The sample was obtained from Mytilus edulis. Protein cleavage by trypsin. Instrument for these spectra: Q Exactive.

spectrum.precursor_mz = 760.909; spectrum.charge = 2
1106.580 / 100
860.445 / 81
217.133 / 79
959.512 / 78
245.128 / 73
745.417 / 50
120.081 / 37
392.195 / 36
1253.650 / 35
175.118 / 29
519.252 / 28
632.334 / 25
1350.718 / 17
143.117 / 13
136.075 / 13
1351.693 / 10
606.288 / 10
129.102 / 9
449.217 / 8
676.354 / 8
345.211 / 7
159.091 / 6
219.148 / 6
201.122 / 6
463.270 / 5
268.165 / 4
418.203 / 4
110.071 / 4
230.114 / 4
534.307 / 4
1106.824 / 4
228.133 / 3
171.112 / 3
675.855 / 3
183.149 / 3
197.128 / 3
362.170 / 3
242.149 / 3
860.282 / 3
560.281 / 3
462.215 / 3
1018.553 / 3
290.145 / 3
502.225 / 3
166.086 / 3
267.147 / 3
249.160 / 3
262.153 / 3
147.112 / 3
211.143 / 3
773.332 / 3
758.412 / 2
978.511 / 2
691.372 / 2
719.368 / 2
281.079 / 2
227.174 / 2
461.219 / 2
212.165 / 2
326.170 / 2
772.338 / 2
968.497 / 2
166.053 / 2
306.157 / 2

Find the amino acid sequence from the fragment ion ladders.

Neutral precursor mass: 1519.803 Da, from m/z 760.909 at charge 2+.

The y ladder begins at 19.018 (water plus a proton) and is read from the C-terminus:
y1 175.118: +156.100 = R
y2 290.145: +115.027 = D
y3 418.203: +128.058 = Q
y4 519.252: +101.049 = T
y5 632.334: +113.082 = L/I
y6 745.417: +113.083 = L/I
y7 860.445: +115.028 = D
y8 959.512: +99.067 = V
y9 1106.580: +147.068 = F
y10 1253.650: +147.070 = F
Final y -> MH+: 267.16 = a stretch that the mass alone does not identify

Reading from the N-terminal end, the b series starts at a proton (1.007):
b2 171.112: +170.105 = possibly A + V, or G + L/I (order not shown)
b3 268.165: +97.053 = P

So far the sequence reads [170.105 Da]PFFVDLLTQDR, with masses in place of the unread parts. Leu and Ile weigh the same, so both are written L.

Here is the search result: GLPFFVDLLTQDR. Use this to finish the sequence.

GL accounts for the 170.105 gap (calc. 170.106).
Peptide mass: 1519.803 Da (calculated).

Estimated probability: 99%
Fragment matches:
120.081,immonium F
143.117,a2
171.112,b2
175.118,y1
183.149,internal-LP-CO
211.143,internal-LP
217.133,internal-PF-CO
227.174,internal-LL
230.114,internal-TQ
245.128,internal-PF
268.165,b3
290.145,y2
362.170,internal-FVD
392.195,internal-PFF
418.203,y3
502.225,y4-NH3
519.252,y4
606.288,internal-PFFVD
632.334,y5
675.855,y11++
745.417,y6
860.445,y7
959.512,y8
1106.580,y9
1253.650,y10